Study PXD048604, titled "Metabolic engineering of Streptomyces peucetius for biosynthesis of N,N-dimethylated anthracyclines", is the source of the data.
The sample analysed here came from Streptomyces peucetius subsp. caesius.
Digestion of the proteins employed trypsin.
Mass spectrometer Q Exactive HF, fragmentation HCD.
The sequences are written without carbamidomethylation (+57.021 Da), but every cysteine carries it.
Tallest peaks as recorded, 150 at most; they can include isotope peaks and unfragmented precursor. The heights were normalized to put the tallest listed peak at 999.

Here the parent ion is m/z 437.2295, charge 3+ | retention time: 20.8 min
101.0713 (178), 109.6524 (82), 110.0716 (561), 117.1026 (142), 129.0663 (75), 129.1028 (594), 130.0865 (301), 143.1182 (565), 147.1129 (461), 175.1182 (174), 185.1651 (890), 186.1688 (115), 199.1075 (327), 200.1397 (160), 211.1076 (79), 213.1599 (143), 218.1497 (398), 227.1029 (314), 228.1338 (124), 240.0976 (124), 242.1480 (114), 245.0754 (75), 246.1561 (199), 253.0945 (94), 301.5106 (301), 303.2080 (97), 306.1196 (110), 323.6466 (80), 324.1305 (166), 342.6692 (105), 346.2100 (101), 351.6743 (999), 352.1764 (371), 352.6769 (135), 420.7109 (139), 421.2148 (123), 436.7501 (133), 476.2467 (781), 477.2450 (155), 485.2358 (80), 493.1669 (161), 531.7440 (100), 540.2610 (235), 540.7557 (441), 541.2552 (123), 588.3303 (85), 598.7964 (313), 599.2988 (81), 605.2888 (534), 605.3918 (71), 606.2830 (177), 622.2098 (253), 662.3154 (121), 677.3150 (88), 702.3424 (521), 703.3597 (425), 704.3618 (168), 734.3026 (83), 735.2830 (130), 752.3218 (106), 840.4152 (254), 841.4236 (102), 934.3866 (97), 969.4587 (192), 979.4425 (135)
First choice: IVQEHDELQAK - 99%
Calculated mass: 1308.6674 Da
Error: -0.5 ppm
Explained intensity: 44%
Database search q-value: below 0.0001
Protein: DNA gyrase subunit A (gyrA, A0ABY6I8N7)
Protein positions: 458-468
Species: Streptomyces peucetius
Neutral mass: 1308.667 Da
Stretches of unproven order: E7-L8
Peak assignments: 101.0713 (imm Q), 110.0716 (imm H), 129.1028 (y1-H2O), 130.0865 (y1-NH3), 147.1129 (y1), 185.1651 (a2), 186.1688 (a2 isotope), 200.1397 (y2-H2O), 213.1599 (b2), 218.1497 (y2), 346.2100 (y3), 420.7109 (y7++), 421.2148 (y7++ isotope), 485.2358 (y8++), 540.2610 (y9-H2O++), 540.7557 (y9-NH3++), 541.2552 (y9-NH3++ isotope), 588.3303 (y5), 598.7964 (y10++), 599.2988 (y10++ isotope), 703.3597 (y6), 704.3618 (y6 isotope), 840.4152 (y7), 841.4236 (y7 isotope), 969.4587 (y8)